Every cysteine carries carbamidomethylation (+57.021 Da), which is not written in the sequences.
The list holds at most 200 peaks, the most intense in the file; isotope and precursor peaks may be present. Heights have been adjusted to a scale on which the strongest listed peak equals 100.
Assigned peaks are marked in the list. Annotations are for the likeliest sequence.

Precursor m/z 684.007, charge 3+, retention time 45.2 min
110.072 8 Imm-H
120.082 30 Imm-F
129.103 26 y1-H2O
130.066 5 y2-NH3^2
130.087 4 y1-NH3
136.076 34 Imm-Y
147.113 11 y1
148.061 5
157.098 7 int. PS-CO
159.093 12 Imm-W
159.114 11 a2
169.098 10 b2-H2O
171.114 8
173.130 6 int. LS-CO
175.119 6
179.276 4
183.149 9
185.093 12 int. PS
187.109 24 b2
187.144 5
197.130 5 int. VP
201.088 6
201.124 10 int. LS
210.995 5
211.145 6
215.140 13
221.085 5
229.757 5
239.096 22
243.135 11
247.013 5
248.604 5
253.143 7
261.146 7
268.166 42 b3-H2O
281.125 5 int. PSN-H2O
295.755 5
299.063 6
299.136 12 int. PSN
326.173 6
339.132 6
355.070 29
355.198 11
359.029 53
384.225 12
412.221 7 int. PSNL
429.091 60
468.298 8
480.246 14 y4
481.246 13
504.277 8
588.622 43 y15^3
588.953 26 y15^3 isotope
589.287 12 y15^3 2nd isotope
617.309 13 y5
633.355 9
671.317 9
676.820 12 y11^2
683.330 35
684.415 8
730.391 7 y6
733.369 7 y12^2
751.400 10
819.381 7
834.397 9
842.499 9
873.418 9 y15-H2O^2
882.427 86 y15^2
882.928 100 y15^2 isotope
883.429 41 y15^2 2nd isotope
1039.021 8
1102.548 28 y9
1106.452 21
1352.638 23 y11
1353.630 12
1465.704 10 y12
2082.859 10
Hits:
1. VSVPSNLSYGEWLHGFEK picked at isotope +1 (90%)
Mods: none
Chemical formula: C95H137N23O28
Theoretical neutral mass: 2048.0003 Da
Matched intensity: 59%
Measured neutral mass: 2048.999 Da (M+1 peak)
Residues the ladder does not order: V1-S2, P4-N6, S8-Y9, G10-W12, G15-E17

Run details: Sample source (organism): Homo sapiens. Protein cleavage by trypsin. Fragmentation used: HCD.